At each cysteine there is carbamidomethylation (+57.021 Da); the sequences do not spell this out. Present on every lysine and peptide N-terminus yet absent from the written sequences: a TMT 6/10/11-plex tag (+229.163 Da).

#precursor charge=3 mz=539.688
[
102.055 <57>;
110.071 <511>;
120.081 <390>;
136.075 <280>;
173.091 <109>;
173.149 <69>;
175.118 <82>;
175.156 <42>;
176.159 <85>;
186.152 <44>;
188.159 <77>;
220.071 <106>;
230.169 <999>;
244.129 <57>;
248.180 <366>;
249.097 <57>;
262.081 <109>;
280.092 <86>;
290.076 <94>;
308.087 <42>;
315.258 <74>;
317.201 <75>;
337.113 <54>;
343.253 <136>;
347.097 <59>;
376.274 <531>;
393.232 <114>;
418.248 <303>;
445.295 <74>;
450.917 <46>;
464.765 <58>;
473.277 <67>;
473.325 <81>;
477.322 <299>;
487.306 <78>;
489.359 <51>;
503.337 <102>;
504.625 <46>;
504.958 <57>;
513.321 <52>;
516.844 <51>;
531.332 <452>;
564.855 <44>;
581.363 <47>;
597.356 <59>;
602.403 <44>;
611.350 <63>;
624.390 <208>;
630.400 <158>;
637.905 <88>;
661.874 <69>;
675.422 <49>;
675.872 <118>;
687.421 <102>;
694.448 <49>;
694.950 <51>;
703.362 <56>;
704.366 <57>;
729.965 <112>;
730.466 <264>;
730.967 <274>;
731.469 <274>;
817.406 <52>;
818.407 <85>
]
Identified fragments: {"376.27": "y1 +K", "489.36": "y2 +L", "675.42": "y4 +GE", "516.84": "y5++ +K", "581.36": "y6++ +E", "637.91": "y7++ +L", "343.25": "b1 +L", "564.86": "b6++", "315.26": "a1", "102.06": "immonium E", "230.17": "intact tag"}
Peptide matches:
#1 LLEKGELK, strong, 90%
PTMs: only the fixed ones
Monoisotopic mass: 1616.0481 Da
Cleavages seen: 6 of 7
From protein: Structural maintenance of chromosomes protein 2 (Smc2, Q8CG48)
Measured neutral mass: 1616.042 Da

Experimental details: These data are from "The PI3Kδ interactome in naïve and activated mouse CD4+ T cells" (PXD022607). Organism of origin: Mus musculus. enzyme=trypsin. How were the spectra acquired? On Q Exactive Plus, using HCD.